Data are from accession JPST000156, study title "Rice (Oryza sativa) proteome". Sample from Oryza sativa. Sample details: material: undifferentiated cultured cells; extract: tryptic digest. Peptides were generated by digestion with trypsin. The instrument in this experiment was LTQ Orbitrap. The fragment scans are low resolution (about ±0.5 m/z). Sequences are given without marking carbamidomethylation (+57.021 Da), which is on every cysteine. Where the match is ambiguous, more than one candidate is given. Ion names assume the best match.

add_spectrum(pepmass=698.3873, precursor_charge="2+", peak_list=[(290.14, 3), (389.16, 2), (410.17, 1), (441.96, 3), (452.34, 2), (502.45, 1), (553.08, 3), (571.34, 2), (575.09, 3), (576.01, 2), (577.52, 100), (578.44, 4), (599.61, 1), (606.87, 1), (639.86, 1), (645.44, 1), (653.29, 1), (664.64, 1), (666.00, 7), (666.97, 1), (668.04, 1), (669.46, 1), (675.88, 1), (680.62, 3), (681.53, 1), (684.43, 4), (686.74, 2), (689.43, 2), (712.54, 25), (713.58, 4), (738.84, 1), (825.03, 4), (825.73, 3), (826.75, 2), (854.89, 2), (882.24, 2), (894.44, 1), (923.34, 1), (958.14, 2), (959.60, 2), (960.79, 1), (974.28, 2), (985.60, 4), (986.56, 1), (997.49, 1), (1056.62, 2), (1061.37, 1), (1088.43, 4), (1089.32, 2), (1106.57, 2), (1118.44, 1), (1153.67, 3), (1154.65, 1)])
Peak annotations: y2 +DR (290.14); y6 (712.54); y7 +L (825.73); y8 +C (985.60); y10 +PA (1153.67); y10^2 (577.52); b5 (571.34); b6 +L (684.43); b10 (1106.57); y6 iso1 (713.58); y7 iso1 (826.75); y8 iso1 (986.56); y10 iso1 (1154.65)
Leading candidate: ELPACLPILVDR [0.99]
PTMs: only the fixed ones; Formula: C62H106N16O18S; Calculated mass: 1394.7592 Da; Precursor mass error: +0.6 ppm; Bond coverage: 5 of 11; Protein match: Cullin-associated NEDD8-dissociated protein 1 (Os02g0167700, B9F386); Measured neutral mass: 1394.760 Da; Stretches of unproven order: E1-L2, P3-A4, P7-V10, D11-R12